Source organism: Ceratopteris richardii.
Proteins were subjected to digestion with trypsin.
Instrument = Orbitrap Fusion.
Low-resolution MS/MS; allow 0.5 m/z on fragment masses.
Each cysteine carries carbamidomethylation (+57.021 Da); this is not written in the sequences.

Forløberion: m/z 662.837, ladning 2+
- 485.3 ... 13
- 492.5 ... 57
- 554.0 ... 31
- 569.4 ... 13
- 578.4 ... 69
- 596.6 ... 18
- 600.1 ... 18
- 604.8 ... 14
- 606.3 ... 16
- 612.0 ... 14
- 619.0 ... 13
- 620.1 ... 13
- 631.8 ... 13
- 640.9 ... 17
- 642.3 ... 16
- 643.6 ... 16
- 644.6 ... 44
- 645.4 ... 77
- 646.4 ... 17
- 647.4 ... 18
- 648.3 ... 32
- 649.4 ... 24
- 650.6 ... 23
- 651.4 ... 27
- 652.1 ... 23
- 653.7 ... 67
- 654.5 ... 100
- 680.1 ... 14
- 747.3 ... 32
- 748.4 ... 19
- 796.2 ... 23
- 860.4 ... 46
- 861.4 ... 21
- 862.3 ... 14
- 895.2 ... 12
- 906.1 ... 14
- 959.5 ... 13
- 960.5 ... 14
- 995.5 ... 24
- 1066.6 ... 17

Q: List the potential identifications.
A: FAFVLFDNHSK
ID confidence: very high
Next best: none close

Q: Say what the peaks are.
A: y(4) (485.3); y(5) (600.1); y(6) (747.3); y(7) (860.4); y(8) (959.5); y(9)++ (554.0); b(5) (578.4); precursor-H2O++ (653.7); y(6) 13C (748.4); y(7) 13C (861.4)

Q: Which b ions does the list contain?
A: b5.

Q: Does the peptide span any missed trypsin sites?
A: No.